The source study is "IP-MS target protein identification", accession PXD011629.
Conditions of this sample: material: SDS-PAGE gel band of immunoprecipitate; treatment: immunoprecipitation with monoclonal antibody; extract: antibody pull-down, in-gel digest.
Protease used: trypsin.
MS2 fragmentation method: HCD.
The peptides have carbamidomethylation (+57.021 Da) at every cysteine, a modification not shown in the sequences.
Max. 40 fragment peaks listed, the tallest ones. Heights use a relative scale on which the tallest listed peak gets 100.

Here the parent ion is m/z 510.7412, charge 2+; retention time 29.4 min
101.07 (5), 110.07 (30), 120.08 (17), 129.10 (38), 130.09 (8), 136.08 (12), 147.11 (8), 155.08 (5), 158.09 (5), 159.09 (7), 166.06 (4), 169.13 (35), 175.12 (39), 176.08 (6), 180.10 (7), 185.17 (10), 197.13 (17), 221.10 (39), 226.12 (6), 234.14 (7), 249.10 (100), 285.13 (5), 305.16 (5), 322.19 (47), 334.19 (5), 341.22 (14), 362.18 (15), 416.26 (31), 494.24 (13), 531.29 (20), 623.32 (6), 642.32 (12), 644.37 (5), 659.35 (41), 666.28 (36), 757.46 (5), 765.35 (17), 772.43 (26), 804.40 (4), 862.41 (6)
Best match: ASPVGDGN[Deamidated]FR
Confidence: high
Modified residues: deamidation on N8 | Calculated mass: 1019.4672 Da | Mass error: +0.6 ppm | Share of listed intensity explained: 26% | Backbone bonds with an ion: 6 of 9 | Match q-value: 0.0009 | From protein: C2 domain-containing protein 5 (C2CD5, Q86YS7) | Position in protein: 851-860 | Taxon: Homo sapiens | Precursor neutral mass: 1019.468 Da | Order taken from the database: A1-S2, G5-D6, G7-N8
Annotated peaks:
mz,ion
120.08,imm(F)
158.09,y1-NH3
175.12,y1
305.16,y2-NH3
322.19,y2
494.24,y4
666.28,y6
765.35,y7
862.41,y8